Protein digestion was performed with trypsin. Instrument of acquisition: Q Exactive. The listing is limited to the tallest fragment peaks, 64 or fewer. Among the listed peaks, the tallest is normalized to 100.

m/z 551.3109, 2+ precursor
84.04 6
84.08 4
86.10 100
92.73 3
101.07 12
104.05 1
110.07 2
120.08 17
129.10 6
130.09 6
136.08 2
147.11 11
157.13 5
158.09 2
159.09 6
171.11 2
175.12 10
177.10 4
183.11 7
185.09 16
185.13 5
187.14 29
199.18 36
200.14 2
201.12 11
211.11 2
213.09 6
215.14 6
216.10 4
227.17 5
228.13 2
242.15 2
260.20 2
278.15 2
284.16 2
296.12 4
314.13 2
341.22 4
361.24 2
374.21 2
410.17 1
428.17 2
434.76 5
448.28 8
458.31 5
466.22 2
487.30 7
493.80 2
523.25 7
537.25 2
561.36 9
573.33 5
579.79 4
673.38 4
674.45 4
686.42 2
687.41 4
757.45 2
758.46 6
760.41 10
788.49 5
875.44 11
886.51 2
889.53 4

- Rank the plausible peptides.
  DPTNILSTIK (0.99)

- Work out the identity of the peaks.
  84.08 [K-NH3 immonium]; 86.10 [L/I immonium]; 129.10 [y(1)-H2O]; 130.09 [y(1)-NH3]; 147.11 [y(1)]; 183.11 [internal-LS-H2O]; 185.09 [a(2)]; 199.18 [internal-IL-CO]; 200.14 [internal-NI-CO]; 201.12 [internal-LS]; 213.09 [b(2)]; 216.10 [internal-TN]; 227.17 [internal-IL]; 228.13 [internal-NI]; 260.20 [y(2)]; 296.12 [b(3)-H2O]; 314.13 [b(3)]; 341.22 [internal-NIL]; 361.24 [y(3)]; 410.17 [b(4)-H2O]; 428.17 [b(4)]; 448.28 [y(4)]; 493.80 [y(9) 2+]; 523.25 [b(5)-H2O]; 561.36 [y(5)]; 788.49 [y(7)]; 889.53 [y(8)]
Another precursor seems to contribute: TLQALDAVIR [z=2] - 175.12 [y(1)]; 215.14 [b(2)]; 458.31 [y(4)]; 573.33 [y(5)]; 686.42 [y(6)]; 757.45 [y(7)]